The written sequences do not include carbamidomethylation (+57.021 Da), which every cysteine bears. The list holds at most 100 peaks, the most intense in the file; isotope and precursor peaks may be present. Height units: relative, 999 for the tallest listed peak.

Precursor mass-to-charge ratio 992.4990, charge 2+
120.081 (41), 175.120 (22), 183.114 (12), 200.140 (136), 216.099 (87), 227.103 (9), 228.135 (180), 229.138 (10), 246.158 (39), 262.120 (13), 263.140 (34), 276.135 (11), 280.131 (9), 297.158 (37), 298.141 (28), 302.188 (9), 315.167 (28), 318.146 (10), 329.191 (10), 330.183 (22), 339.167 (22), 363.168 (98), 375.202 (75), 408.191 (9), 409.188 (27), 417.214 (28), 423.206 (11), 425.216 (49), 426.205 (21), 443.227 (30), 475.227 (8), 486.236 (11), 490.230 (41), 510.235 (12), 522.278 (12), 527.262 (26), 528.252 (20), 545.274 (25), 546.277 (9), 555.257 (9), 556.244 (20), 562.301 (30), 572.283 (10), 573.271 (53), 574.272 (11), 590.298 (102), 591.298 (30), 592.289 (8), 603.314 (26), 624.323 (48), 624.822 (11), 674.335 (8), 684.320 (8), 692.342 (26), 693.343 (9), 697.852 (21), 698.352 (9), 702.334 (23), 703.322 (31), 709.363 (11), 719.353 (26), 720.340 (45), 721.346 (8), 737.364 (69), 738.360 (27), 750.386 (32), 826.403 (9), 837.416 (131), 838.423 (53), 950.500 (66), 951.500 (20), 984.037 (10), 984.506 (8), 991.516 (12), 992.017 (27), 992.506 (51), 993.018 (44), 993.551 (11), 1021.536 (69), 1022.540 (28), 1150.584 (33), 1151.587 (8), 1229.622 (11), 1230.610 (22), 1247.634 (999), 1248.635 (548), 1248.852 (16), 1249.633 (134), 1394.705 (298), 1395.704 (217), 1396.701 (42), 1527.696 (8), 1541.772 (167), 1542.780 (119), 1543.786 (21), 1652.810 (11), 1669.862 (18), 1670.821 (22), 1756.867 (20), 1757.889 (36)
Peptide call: NLSQFFPEAISFIDEAR
Confidence: 0.99
Mods: none | Chemical formula: C91H134N22O28 | Explained intensity: 86% | Backbone bonds with an ion: 15 of 16 | Precursor neutral mass: 1982.983 Da | Order not shown by the fragments: N1-L2
Assigned peaks: 120.081 immonium F; 175.120 y1; 200.140 a2; 216.099 internal SQ; 227.103 internal PE; 228.135 b2; 229.138 b2 iso1; 246.158 y2; 276.135 internal QF; 297.158 b3-H2O; 298.141 b3-NH3; 315.167 b3; 363.168 internal SQF; 375.202 y3; 423.206 internal QFF; 425.216 b4-H2O; 426.205 b4-NH3; 443.227 b4; 490.230 y4; 510.235 internal SQFF; 562.301 a5; 572.283 b5-H2O; 573.271 b5-NH3; 574.272 b5-NH3 iso1; 590.298 b5; 591.298 b5 iso1; 603.314 y5; 624.323 y11++; 624.822 y11++ iso1; 697.852 y12++; 698.352 y12++ iso1; 719.353 b6-H2O; 720.340 b6-NH3; 721.346 b6-NH3 iso1; 737.364 b6; 750.386 y6; 837.416 y7; 838.423 y7 iso1; 950.500 y8; 951.500 y8 iso1; 992.506 precursor++; 1021.536 y9; 1022.540 y9 iso1; 1150.584 y10; 1151.587 y10 iso1; 1229.622 y11-H2O; 1230.610 y11-NH3; 1247.634 y11; 1248.635 y11 iso1; 1249.633 y11 iso2; 1394.705 y12; 1395.704 y12 iso1; 1396.701 y12 iso2; 1541.772 y13; 1542.780 y13 iso1; 1543.786 y13 iso2; 1652.810 y14-NH3; 1756.867 y15

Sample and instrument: Sample organism: Homo sapiens. Fragmentation | HCD.